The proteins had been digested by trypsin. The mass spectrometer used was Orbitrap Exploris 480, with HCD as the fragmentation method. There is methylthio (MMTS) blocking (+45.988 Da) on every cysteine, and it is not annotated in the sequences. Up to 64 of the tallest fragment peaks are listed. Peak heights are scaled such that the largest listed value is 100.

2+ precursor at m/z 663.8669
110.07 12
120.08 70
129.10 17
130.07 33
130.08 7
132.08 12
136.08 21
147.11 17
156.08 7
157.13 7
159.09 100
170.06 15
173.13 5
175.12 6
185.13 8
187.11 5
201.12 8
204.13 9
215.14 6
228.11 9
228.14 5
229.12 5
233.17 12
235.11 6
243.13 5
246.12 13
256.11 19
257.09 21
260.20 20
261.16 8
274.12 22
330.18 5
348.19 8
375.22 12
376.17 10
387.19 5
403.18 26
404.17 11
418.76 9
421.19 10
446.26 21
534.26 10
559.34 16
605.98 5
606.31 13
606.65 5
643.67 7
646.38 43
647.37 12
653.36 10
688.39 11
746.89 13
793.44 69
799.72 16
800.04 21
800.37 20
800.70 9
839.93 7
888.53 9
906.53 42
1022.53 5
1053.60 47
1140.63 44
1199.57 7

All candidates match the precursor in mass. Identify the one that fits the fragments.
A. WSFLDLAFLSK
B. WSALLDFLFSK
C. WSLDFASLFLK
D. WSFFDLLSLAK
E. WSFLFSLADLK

E, which is WSFLFSLADLK. Counting the matched b and y ions gives 7 for A, 4 for B, 5 for C, 6 for D and 12 for E.

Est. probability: 90%
Fragment annotation:
| m/z | ion |
|---|---|
| 120.08 | imm F |
| 129.10 | y1-H2O |
| 130.08 | y1-NH3 |
| 147.11 | y1 |
| 157.13 | internal-LA-CO |
| 159.09 | imm W |
| 173.13 | internal-SL-CO |
| 185.13 | internal-LA |
| 201.12 | internal-SL |
| 229.12 | internal-DL |
| 233.17 | internal-FL-CO |
| 235.11 | internal-SF |
| 246.12 | a2 |
| 256.11 | b2-H2O |
| 260.20 | y2 |
| 261.16 | internal-FL |
| 274.12 | b2 |
| 330.18 | internal-SFL-H2O |
| 348.19 | internal-SFL |
| 375.22 | y3 |
| 387.19 | internal-SLAD |
| 403.18 | b3-H2O |
| 421.19 | b3 |
| 446.26 | y4 |
| 559.34 | y5 |
| 646.38 | y6 |
| 793.44 | y7 |
| 906.53 | y8 |
| 1053.60 | y9 |
| 1140.63 | y10 |